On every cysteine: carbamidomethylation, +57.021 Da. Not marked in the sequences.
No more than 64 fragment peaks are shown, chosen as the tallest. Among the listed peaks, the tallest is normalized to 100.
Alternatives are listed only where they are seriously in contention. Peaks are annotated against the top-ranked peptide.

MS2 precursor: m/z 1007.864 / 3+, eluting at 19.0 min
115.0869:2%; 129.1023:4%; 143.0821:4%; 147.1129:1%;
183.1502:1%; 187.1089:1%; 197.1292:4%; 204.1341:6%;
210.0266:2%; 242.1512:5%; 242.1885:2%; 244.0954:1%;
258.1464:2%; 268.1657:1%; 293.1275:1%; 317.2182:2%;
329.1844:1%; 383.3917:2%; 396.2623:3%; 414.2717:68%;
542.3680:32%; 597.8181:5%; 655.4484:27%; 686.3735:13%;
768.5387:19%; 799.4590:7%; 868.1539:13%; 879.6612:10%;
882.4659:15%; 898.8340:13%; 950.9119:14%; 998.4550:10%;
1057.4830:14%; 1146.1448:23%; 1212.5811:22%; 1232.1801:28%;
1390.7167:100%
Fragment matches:
ion	m/z
y1	147.1129
y2	204.1341
y3	317.2182
y4	414.2717
y5	542.3680
y6	655.4484
y7	768.5387
y21²⁺	1146.1448
y23²⁺	1232.1801
y26²⁺	1390.7167
b2	143.0821
b3	242.1512
b4	329.1844
b11	1057.4830
y1-H2O	129.1023
y2-NH3	187.1089
y4-H2O	396.2623
a2	115.0869
LK internal	242.1885
DQ internal	244.0954
AVS internal	258.1464
PIG internal	268.1657
ID: AAVSDDGDAVRPTVVEGEDQELLLKPIGK
Match confidence: 0.90
Modified residues: none | Molecular formula: C130H217N35O47 | Theoretical neutral mass: 3020.5666 Da | Bonds covered: 13 of 28 | From protein: Putative transmembrane protein (BN1205_044900, B9PU35) | Location: 164-192 | Protein's organism: Toxoplasma gondii

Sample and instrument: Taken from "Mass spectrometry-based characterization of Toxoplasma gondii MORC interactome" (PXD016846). Species listed for the study: Toxoplasma gondii RH and Toxoplasma gondii PRU. The study asks which proteins bind the Toxoplasma gondii MORC protein, a transcriptional repressor of sexual commitment. HA-Flag-tagged MORC was affinity purified from tachyzoites of two strains (RH and Pru, both lacking ku80), and the co-purified proteins were separated by gel and identified by tandem mass spectrometry. enzyme=trypsin.